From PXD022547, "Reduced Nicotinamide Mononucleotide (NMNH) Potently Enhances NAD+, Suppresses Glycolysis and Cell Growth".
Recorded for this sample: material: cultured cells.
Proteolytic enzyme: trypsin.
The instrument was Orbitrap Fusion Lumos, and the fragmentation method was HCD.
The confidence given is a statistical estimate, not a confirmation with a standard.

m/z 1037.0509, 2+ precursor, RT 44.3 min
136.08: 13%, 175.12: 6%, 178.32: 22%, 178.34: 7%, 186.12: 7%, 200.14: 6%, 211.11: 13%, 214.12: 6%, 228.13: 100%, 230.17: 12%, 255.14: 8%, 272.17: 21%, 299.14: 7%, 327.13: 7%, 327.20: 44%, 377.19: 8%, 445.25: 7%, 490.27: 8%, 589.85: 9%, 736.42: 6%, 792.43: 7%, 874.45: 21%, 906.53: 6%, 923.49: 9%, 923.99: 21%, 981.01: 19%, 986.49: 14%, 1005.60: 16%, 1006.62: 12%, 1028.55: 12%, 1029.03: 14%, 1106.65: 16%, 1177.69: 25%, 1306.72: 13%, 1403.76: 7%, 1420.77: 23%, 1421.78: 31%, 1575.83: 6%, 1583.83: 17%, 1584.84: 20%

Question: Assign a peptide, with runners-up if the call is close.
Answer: INVYYNEATGGK[+229.1629]YVPR
Conf.: 99%

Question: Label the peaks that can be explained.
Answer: Y immonium 136.08; y1 175.12; NV-CO internal 186.12; a2 200.14; b2-NH3 211.11; NV internal 214.12; b2 228.13; tag ion 230.17; y2-NH3 255.14; y2 272.17; YY-CO internal 299.14; YY internal 327.13; b3 327.20; b4 490.27; y12^2 792.43; y14^2 923.49; y7 1005.60; parent-NH3^2 1028.55; y8 1106.65; y9 1177.69; y10 1306.72; y11-NH3 1403.76; y11 1420.77; y11 iso1 1421.78; y12 1583.83; y12 iso1 1584.84

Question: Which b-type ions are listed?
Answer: b2, b3 and b4.